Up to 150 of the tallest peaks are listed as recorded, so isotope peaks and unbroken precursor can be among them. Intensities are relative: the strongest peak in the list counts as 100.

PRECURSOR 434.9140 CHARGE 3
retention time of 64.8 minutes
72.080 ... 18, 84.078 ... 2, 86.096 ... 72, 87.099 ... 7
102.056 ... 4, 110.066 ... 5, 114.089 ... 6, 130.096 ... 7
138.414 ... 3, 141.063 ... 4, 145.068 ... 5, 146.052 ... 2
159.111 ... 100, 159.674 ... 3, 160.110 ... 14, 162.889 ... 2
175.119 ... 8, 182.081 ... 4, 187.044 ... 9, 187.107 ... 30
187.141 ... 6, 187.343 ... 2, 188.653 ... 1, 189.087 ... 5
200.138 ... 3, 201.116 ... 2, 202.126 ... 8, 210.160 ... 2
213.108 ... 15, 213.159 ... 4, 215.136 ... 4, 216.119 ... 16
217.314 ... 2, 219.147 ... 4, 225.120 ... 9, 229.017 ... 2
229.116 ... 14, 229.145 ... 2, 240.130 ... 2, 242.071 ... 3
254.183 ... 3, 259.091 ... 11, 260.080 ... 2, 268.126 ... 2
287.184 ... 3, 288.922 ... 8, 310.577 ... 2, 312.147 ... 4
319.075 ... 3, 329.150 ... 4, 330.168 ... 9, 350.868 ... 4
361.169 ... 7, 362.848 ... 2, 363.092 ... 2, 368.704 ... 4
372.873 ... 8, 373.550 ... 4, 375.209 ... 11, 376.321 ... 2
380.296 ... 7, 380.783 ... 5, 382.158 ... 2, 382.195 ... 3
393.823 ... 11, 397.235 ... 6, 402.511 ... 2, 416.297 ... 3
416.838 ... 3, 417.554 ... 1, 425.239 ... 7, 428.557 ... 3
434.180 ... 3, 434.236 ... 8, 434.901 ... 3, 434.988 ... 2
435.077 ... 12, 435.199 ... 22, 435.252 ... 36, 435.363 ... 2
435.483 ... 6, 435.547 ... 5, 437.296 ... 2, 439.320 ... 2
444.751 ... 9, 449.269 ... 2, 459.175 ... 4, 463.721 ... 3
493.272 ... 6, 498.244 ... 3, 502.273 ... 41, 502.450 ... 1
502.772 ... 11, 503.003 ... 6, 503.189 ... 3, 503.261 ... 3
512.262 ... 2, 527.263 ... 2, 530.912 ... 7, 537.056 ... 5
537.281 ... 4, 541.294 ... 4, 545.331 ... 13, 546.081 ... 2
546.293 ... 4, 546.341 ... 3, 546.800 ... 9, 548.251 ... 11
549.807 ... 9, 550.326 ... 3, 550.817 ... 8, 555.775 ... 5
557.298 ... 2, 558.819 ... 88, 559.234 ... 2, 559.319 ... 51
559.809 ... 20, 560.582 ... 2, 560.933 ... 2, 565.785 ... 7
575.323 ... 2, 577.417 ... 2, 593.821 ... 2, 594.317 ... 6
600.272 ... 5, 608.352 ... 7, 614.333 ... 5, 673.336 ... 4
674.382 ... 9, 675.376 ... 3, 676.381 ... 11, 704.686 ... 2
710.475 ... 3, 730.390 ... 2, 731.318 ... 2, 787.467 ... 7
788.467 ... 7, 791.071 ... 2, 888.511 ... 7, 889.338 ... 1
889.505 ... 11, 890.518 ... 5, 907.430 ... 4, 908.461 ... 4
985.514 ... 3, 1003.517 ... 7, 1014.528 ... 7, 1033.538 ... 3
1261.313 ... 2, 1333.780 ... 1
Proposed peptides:
1. SVIDTIEELKR - 0.99
Modified residues: none
Elemental formula: C56H99N15O20
Theoretical neutral mass: 1301.7191 Da
Mass error: +0.8 ppm
Matched intensity: 45%
Cleavages seen: 8 of 10
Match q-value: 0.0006
Protein: 3-hydroxyisobutyryl-CoA hydrolase (L484_020851, W9QGL4)
Measured neutral mass: 1301.720 Da
Residues whose order the peaks leave open: L9-K10
Fragment assignments:
m/z 175.119: y1
m/z 416.297: y3
m/z 674.382: y5
m/z 787.467: y6
m/z 888.511: y7
m/z 502.273: y8++
m/z 558.819: y9++
m/z 608.352: y10++
m/z 187.107: b2
m/z 200.138: y3-NH3++
m/z 493.272: y8-H2O++
m/z 549.807: y9-H2O++
m/z 159.111: a2
m/z 213.159: int VI
m/z 215.136: int TI
m/z 229.116: int ID
m/z 259.091: int EE
m/z 330.168: int IDT
m/z 72.080: immonium V
m/z 86.096: immonium L/I
m/z 102.056: immonium E
m/z 87.099: immonium L/I isotope
m/z 502.772: y8++ isotope
m/z 559.319: y9++ isotope

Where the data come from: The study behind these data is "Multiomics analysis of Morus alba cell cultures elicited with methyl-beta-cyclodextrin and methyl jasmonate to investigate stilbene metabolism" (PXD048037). Species of origin: Morus alba. Proteolytic enzyme: trypsin. Instrument and fragmentation method: 6550 iFunnel Q-TOF LC/MS, CID.